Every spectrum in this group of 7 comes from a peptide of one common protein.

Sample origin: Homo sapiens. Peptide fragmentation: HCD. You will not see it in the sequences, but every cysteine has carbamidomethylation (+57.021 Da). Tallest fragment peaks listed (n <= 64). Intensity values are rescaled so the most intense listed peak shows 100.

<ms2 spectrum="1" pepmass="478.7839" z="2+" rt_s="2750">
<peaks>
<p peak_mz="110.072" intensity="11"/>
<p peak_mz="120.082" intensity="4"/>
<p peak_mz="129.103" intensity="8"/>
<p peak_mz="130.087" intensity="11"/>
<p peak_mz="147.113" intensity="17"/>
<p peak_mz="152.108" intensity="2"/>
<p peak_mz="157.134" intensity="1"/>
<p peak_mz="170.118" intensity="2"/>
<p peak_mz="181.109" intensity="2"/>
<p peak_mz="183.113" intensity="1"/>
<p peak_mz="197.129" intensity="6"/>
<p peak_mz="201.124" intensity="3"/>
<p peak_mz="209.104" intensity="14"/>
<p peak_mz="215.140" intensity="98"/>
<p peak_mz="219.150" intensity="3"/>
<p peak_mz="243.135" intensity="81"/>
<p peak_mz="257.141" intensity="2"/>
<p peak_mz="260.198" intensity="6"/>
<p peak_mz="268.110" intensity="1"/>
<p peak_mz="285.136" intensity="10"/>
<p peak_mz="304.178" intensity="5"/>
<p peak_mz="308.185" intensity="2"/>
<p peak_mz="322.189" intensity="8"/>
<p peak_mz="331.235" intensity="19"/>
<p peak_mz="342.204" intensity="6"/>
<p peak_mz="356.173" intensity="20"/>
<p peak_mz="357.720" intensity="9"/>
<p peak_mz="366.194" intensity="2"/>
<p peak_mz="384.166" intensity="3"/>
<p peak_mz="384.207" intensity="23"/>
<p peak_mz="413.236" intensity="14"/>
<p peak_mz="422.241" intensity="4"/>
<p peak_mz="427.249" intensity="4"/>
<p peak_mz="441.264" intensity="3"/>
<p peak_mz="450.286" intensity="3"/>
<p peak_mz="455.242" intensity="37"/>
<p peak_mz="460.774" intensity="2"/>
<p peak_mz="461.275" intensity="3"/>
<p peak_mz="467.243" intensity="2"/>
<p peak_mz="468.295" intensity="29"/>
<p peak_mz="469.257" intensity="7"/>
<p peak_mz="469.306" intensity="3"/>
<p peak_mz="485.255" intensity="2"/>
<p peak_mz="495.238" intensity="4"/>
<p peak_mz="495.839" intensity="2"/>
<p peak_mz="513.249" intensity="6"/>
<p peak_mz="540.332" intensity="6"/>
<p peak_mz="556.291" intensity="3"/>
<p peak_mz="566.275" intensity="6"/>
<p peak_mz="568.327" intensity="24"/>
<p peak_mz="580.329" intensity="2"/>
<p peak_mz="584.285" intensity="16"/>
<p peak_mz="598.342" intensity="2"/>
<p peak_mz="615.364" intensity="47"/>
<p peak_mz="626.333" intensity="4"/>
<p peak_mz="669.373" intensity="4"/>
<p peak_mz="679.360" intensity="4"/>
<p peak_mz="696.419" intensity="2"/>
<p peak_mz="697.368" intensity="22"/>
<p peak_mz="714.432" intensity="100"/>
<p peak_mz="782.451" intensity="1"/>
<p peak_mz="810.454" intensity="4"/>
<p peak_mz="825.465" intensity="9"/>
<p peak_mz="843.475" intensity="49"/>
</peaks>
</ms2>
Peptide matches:
* LEVFHAIK	very strong
Peaks accounted for: 110.072 imm. H; 120.082 imm. F; 129.103 y1-H2O; 130.087 y1-NH3; 147.113 y1; 181.109 HA-CO internal; 209.104 HA internal; 215.140 a2; 243.135 b2; 257.141 FH-CO internal; 260.198 y2; 285.136 FH internal; 308.185 y5++; 322.189 HAI internal; 331.235 y3; 342.204 b3; 356.173 FHA internal; 357.720 y6++; 384.207 VFH internal; 413.236 y7-H2O++; 422.241 y7++; 450.286 y4-H2O; 455.242 VFHA internal; 468.295 y4; 469.257 FHAI internal; 513.249 EVFH internal; 598.342 y5-NH3; 615.364 y5; 626.333 b5; 669.373 a6; 679.360 b6-H2O; 697.368 b6; 714.432 y6; 810.454 b7; 825.465 y7-H2O; 843.475 y7

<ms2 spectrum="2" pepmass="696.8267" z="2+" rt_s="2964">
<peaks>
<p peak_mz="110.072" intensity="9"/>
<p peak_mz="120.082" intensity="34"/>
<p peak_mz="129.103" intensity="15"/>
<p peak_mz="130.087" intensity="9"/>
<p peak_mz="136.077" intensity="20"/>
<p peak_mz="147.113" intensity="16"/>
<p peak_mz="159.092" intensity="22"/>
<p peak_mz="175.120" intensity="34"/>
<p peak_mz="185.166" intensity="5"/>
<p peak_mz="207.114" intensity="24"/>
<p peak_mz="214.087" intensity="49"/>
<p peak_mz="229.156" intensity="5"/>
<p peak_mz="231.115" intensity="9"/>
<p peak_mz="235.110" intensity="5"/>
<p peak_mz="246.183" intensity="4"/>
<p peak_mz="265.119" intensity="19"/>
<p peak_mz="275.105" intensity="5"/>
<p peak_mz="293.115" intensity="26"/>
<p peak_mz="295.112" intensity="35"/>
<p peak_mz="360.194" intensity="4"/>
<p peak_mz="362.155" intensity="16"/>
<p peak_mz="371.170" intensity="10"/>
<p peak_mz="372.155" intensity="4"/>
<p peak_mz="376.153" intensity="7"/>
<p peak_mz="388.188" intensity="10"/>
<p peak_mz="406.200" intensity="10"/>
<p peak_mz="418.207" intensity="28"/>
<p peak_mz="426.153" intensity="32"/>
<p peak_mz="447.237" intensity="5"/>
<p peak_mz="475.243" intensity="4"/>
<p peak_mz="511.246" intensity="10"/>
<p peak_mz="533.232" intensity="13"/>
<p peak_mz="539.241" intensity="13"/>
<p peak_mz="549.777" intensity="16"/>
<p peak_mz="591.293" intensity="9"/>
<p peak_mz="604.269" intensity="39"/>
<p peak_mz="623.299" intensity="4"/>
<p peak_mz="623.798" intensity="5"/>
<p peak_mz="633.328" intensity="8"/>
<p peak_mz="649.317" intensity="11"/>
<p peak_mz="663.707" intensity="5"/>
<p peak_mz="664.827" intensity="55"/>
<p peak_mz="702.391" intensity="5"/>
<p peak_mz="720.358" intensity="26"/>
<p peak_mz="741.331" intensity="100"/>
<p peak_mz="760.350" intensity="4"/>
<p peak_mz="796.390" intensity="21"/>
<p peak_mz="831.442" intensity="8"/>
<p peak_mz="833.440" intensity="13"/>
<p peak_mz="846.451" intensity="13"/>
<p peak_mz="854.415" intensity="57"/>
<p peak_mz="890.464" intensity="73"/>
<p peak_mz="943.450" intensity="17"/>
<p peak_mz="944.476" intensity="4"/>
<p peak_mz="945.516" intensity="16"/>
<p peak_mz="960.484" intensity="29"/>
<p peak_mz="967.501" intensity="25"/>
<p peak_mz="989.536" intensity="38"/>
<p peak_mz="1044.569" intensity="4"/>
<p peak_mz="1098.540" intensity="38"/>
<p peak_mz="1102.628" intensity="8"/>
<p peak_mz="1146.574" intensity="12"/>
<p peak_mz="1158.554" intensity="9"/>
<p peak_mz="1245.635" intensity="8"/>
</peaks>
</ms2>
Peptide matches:
* FM(ox)MLIHADQDR	very strong
Peaks accounted for: 110.072 imm. H; 120.082 imm. F; 175.120 y1; 231.115 b2-CH4SO; 295.112 b2; 362.155 b3-CH4SO; 371.170 y6++; 418.207 y3; 426.153 b3; 475.243 y8-H2O++; 511.246 a4; 533.232 y4; 539.241 b4; 549.777 y9++; 591.293 y10-CH4SO++; 604.269 y5; 623.299 y10++; 623.798 y10++ iso1; 664.827 precursor-CH4SO++; 741.331 y6; 854.415 y7; 967.501 y8; 1098.540 y9

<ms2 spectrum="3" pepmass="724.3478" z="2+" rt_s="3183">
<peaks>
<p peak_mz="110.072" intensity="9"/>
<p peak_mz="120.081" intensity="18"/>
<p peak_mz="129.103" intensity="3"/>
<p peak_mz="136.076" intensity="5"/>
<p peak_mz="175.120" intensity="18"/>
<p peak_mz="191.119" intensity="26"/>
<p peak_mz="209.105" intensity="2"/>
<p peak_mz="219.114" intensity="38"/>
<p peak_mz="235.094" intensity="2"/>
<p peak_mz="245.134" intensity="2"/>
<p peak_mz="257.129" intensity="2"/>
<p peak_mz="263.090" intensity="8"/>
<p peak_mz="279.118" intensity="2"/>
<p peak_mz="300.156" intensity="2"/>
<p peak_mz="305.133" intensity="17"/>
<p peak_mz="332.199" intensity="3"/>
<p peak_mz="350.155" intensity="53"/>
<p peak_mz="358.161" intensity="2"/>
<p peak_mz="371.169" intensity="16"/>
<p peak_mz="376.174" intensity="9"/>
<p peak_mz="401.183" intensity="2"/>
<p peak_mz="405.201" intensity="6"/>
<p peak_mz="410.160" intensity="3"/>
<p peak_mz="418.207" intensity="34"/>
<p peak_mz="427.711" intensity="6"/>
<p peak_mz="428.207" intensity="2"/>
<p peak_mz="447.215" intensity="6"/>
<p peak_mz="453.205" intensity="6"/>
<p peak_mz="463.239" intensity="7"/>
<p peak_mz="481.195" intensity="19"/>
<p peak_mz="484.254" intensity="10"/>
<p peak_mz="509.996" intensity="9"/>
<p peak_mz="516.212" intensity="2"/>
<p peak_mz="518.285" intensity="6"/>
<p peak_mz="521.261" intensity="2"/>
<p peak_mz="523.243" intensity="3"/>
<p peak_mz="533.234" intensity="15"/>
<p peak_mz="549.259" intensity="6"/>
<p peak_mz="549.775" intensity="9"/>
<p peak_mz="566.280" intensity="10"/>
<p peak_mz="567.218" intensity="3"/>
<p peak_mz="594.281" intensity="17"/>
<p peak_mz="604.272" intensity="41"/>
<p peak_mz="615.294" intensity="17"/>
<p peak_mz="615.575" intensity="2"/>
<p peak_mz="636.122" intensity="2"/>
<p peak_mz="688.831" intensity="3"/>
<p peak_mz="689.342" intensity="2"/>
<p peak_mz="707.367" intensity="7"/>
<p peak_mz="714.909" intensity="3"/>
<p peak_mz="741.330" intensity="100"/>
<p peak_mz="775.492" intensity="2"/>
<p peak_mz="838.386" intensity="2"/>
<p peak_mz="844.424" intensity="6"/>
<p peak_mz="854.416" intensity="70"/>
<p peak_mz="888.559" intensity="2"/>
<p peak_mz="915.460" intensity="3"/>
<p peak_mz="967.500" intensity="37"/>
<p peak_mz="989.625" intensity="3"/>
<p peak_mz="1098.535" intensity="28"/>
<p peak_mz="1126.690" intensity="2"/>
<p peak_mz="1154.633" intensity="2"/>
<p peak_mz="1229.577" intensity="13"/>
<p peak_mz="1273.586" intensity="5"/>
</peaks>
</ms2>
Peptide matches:
* AFMMLIHADQDR	very strong
Peaks accounted for: 110.072 imm. H; 120.081 imm. F; 175.120 y1; 191.119 a2; 209.105 HA internal; 219.114 b2; 235.094 MM-CO internal; 245.134 ML internal; 263.090 MM internal; 279.118 FM internal; 350.155 b3; 371.169 y6++; 376.174 MML internal; 401.183 y3-NH3; 410.160 FMM internal; 418.207 y3; 427.711 y7++; 481.195 b4; 484.254 y8++; 516.212 y4-NH3; 523.243 FMML internal; 533.234 y4; 549.775 y9++; 594.281 b5; 604.272 y5; 615.294 y10++; 688.831 y11++; 707.367 b6; 741.330 y6; 844.424 b7; 854.416 y7; 915.460 b8; 967.500 y8; 1098.535 y9; 1229.577 y10; 1273.586 b11

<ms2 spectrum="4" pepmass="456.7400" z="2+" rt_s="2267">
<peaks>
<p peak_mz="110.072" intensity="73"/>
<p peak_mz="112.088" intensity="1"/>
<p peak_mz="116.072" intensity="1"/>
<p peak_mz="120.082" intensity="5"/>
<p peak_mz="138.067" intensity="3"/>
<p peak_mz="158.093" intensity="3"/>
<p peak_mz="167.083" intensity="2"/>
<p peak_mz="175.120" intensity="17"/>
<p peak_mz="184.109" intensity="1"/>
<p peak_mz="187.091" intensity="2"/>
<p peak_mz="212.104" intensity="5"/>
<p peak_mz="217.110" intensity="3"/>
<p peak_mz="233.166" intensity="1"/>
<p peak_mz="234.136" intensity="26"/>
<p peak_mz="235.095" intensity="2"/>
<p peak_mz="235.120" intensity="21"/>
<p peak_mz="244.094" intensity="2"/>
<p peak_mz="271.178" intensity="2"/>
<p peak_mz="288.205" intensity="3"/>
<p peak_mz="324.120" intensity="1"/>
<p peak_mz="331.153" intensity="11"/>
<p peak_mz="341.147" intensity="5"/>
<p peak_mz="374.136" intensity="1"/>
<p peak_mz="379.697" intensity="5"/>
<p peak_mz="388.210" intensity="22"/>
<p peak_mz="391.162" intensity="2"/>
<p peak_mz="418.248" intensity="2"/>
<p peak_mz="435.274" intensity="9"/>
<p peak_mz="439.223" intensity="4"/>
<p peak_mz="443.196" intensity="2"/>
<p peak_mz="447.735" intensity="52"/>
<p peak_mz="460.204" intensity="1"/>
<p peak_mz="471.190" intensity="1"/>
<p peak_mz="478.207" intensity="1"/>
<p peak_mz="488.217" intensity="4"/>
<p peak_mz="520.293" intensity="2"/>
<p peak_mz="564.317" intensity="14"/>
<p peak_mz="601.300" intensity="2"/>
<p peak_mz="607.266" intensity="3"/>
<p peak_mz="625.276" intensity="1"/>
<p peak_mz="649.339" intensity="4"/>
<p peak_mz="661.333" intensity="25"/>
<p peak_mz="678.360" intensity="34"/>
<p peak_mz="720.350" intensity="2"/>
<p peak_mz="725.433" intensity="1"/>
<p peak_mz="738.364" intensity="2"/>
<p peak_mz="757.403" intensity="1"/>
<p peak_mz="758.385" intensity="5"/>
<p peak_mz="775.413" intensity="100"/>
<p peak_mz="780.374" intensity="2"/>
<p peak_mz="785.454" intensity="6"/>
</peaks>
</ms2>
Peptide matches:
* HPNEFIR	very strong
Peaks accounted for: 110.072 imm. H; 112.088 imm. R-NH3; 120.082 imm. F; 158.093 y1-NH3; 175.120 y1; 184.109 PN-CO internal; 212.104 PN internal; 217.110 b2-H2O; 235.120 b2; 244.094 NE internal; 271.178 y2-NH3; 288.205 y2; 331.153 b3-H2O; 341.147 PNE internal; 379.697 y6-NH3++; 388.210 y6++; 391.162 NEF internal; 418.248 y3-NH3; 435.274 y3; 447.735 precursor-H2O++; 478.207 b4; 488.217 PNEF internal; 564.317 y4; 601.300 PNEFI internal; 607.266 b5-H2O; 625.276 b5; 661.333 y5-NH3; 678.360 y5; 720.350 b6-H2O; 738.364 b6; 757.403 y6-H2O; 758.385 y6-NH3; 775.413 y6

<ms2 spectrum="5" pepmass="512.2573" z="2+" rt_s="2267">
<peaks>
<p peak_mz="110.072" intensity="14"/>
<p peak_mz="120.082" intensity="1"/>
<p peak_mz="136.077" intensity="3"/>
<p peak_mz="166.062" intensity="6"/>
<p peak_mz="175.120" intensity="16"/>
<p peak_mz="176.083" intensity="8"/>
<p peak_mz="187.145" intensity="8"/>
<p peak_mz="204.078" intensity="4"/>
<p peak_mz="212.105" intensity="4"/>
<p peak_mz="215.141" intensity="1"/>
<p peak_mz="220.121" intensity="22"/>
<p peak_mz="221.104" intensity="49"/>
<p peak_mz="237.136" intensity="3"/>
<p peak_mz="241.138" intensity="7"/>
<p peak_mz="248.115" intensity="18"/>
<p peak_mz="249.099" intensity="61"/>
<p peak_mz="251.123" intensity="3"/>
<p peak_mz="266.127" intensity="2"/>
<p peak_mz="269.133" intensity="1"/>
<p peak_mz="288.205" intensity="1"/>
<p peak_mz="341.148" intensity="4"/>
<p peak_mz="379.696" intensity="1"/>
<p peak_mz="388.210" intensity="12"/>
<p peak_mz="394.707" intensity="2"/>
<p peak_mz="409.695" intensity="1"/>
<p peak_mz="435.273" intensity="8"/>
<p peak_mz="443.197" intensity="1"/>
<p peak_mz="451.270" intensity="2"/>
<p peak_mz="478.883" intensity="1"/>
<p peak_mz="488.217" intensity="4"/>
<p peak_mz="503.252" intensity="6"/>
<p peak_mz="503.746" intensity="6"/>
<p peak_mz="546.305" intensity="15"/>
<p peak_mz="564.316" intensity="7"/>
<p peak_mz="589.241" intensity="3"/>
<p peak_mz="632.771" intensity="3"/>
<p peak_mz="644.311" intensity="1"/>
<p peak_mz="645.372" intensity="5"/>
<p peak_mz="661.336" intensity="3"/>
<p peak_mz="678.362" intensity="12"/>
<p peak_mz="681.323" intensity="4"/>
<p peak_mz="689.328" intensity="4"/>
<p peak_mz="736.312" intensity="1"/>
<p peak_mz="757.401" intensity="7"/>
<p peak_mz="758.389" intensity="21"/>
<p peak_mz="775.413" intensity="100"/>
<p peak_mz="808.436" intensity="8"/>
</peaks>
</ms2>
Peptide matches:
* (pyro)-QHPNEFIR	very strong
Peaks accounted for: 110.072 imm. H; 120.082 imm. F; 175.120 y1; 212.105 PN internal; 221.104 a2; 249.099 b2; 288.205 y2; 341.148 PNE internal; 379.696 y6-NH3++; 388.210 y6++; 435.273 y3; 488.217 PNEF internal; 503.252 precursor-H2O++; 503.746 precursor-NH3++; 546.305 y4-H2O; 564.316 y4; 589.241 b5; 661.336 y5-NH3; 678.362 y5; 736.312 b6; 757.401 y6-H2O; 758.389 y6-NH3; 775.413 y6

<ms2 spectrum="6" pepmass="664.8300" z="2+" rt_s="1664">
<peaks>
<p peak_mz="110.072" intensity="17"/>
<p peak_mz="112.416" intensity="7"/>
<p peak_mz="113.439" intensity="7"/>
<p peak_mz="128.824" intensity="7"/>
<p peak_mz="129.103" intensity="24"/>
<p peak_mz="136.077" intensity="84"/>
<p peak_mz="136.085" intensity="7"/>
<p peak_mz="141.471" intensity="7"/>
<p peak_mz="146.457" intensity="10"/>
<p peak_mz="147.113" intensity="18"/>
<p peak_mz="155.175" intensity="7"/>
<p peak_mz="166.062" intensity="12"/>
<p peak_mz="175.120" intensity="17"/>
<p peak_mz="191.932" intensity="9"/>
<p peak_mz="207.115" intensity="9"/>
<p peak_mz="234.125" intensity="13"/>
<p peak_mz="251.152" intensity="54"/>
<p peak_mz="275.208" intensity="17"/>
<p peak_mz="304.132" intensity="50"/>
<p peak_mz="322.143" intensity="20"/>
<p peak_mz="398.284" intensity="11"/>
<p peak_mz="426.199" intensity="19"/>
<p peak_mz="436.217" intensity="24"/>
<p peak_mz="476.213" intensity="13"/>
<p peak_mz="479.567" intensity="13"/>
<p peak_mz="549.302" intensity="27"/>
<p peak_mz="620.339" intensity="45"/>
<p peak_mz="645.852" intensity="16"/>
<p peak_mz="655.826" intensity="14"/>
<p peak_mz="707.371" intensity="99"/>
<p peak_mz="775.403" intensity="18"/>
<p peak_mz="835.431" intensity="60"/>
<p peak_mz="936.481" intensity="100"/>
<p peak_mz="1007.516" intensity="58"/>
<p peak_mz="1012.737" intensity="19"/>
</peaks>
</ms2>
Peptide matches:
* GTYATQSALSSSR	very strong
Peaks accounted for: 136.077 imm. Y; 175.120 y1; 304.132 b3-H2O; 322.143 b3; 436.217 y4; 476.213 b5-H2O; 549.302 y5; 620.339 y6; 655.826 precursor-H2O++; 707.371 y7; 835.431 y8; 936.481 y9; 1007.516 y10

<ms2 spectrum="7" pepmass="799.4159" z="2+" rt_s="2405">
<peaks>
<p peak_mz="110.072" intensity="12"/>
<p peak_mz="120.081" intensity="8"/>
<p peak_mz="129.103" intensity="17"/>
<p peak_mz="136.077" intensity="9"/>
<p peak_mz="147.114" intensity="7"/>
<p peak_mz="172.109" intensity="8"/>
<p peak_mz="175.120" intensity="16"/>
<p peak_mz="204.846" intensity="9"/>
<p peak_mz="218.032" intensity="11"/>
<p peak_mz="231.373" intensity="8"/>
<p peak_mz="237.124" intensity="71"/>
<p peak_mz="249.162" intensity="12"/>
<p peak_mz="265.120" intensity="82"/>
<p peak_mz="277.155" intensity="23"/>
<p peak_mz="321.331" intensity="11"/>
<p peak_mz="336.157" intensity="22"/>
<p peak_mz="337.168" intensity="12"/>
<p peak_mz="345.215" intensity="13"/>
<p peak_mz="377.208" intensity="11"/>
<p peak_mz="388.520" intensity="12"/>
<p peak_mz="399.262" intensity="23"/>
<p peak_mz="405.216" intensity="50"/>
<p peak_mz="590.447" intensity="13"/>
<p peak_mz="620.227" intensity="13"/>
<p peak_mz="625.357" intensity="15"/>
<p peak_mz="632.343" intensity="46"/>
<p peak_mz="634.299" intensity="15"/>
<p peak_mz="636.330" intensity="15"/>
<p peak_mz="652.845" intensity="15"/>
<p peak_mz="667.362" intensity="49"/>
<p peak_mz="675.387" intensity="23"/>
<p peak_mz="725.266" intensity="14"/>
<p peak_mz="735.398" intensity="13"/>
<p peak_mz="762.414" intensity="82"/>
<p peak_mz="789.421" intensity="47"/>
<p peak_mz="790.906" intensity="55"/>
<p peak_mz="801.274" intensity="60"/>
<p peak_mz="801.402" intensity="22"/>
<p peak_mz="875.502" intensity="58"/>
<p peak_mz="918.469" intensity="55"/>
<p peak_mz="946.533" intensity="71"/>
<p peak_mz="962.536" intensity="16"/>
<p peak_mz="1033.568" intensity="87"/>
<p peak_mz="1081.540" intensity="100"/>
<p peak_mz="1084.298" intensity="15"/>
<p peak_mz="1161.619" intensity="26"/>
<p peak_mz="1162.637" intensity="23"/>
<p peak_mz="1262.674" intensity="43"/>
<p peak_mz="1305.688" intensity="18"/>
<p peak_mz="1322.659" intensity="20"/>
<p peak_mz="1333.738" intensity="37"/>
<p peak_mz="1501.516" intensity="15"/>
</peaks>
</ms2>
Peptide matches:
* TYATQSALSSSRPTK	very strong
Peaks accounted for: 129.103 y1-H2O; 136.077 imm. Y; 147.114 y1; 237.124 a2; 265.120 b2; 336.157 b3; 345.215 y3; 667.362 y13++; 675.387 y6; 762.414 y7; 790.906 precursor-NH3++; 875.502 y8; 946.533 y9; 1033.568 y10; 1161.619 y11; 1262.674 y12

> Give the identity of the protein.
Coatomer subunit beta (COPB1, P53618).

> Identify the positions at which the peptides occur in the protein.
QHPNEFIR (110-117), HPNEFIR (111-117), AFMMLIHADQDR (193-204), FMMLIHADQDR (194-204), LEVFHAIK (443-450), GTYATQSALSSSR (519-531), TYATQSALSSSRPTK (520-534).

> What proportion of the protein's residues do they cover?
Residues covered: 44; residues in the protein: 953; coverage: 5%.